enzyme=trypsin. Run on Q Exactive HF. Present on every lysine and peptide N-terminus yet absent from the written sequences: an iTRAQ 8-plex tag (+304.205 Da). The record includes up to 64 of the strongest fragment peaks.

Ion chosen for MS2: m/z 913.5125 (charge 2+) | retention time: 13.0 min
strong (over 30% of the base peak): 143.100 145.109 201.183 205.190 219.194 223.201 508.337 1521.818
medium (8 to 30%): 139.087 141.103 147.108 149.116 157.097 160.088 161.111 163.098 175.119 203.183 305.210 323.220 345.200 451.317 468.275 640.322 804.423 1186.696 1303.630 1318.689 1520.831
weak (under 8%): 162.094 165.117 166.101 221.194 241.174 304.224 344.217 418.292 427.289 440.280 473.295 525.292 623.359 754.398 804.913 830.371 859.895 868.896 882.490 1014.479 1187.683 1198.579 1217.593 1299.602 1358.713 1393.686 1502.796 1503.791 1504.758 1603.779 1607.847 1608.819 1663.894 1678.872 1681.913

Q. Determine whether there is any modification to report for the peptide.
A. No, there is none to report.

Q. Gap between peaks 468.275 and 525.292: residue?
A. Difference 57.017, in line with glycine (G) (residue mass 57.021).

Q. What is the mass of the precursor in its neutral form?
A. The expression (m/z − 1.00728) × 2 evaluates to 1825.010 Da.

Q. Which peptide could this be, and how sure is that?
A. YGDKMDGK
Probability correct: 0.99
Competing matches: none in contention

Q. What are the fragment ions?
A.
ion	m/z
y1	451.317
y2	508.337
y3	623.359
y4	754.398
y5	1186.696
b1	468.275
b2	525.292
b3	640.322
b6	1318.689
a1	440.280
cleaved tag	305.210

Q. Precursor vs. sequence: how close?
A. The m/z should be 913.5159 in theory, so the error is -3.7 ppm.

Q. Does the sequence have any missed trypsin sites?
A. Missed after K4; count 1.

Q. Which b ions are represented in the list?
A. b1, b2, b3 and b6.